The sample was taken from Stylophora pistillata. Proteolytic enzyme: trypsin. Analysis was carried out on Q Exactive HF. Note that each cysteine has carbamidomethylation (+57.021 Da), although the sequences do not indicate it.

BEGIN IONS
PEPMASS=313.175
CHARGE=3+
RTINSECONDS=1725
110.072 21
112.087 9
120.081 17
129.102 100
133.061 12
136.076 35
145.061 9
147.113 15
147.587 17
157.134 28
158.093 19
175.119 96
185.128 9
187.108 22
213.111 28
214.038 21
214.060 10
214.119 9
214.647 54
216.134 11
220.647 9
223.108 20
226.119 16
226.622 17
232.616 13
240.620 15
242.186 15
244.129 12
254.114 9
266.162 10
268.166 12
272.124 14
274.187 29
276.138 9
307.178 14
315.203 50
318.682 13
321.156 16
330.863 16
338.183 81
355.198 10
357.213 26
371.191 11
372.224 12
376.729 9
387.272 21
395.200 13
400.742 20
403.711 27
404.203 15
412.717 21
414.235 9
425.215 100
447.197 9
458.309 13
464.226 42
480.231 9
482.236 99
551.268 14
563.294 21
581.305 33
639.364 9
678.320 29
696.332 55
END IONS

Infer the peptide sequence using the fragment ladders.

Precursor at m/z 313.175 and 3+, hence neutral mass 936.503 Da.

y ions, from the C-terminus, starting at water plus a proton (19.018):
y1 175.119: +156.101 = R
y2 338.183: +163.064 = Y
y3 425.215: +87.032 = S
y4 482.236: +57.021 = G
y5 581.305: +99.069 = V
y6 696.332: +115.027 = D
Delta (MH+ - last y): 241.18 = maybe K + L/I; order not shown

From the N-terminus, the b series, with one proton (1.007) as its origin:
b2 242.186: +241.179 = maybe K + L/I; order not shown
b3 357.213: +115.027 = D

The steps fix [241.179 Da]DVGSYR, where a mass stands for residues that they leave open.

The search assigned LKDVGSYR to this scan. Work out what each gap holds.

241.179: LK, 241.179 by calculation
Whole peptide: calculated 936.503 Da, measured 936.503.

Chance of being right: 99%
Identified fragments: 425.22 (y3), 482.24 (y4), 175.12 (y1), 338.18 (y2), 696.33 (y6), 464.23 (y4-18), 136.08 (imm(Y)), 581.31 (y5), 678.32 (y6-18), 213.11 (y3^2), 403.71 (y7-18^2), 357.21 (b3), 412.72 (y7^2), 563.29 (y5-18), 158.09 (y1-17), 321.16 (y2-17), 242.19 (b2), 404.20 (y7-17^2), 272.12 (internal-DVG), 232.62 (y4-18^2), 244.13 (internal-KD), 216.13 (internal-KD-28), 112.09 (imm(R-17)), 145.06 (internal-GS)